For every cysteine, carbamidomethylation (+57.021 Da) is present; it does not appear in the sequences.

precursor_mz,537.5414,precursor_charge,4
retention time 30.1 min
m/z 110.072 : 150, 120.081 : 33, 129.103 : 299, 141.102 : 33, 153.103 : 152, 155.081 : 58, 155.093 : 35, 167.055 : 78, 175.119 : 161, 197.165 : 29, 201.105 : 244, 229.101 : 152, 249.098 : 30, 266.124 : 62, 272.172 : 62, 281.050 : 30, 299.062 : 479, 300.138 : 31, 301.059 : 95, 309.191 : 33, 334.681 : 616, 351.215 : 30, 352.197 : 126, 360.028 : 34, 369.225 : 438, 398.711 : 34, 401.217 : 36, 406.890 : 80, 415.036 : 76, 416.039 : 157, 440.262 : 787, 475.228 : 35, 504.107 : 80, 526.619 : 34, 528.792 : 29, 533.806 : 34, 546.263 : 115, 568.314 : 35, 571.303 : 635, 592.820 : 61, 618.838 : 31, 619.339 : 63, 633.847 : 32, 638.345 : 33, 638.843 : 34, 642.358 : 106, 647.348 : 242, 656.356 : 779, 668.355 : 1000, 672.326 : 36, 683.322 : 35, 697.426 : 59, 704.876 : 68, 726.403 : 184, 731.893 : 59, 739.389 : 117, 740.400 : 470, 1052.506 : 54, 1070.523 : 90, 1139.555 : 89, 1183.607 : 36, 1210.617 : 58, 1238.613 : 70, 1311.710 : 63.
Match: KIVAERPGTNSTGPAPMAPPR, probability 0.99
Molecular formula: C92H155N29O28S | Monoisotopic mass: 2146.1317 Da | Precursor mass error: +2.2 ppm | Protein: Transcription intermediary factor 1-beta (TRIM28, Q13263) | Taxon: Homo sapiens | Observed mass: 2146.136 Da
Annotation: 155.08 int(PG), 175.12 y1, 201.11 int(PM-CO), 229.10 int(PM), 272.17 y2, 300.14 int(APM), 334.68 y6^2, 351.22 y3-H2O, 352.20 y3-NH3, 369.23 y3, 440.26 y4, 533.81 b10^2, 568.31 b11-H2O^2, 571.30 y5, 618.84 b12-H2O^2, 647.35 b13-H2O^2, 656.36 b13^2, 668.36 y6, 704.88 b14^2, 731.89 b15-NH3^2, 739.39 y7, 740.40 b15^2, 1311.71 b13

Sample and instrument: The sample comes from Homo sapiens. Fragmentation = HCD.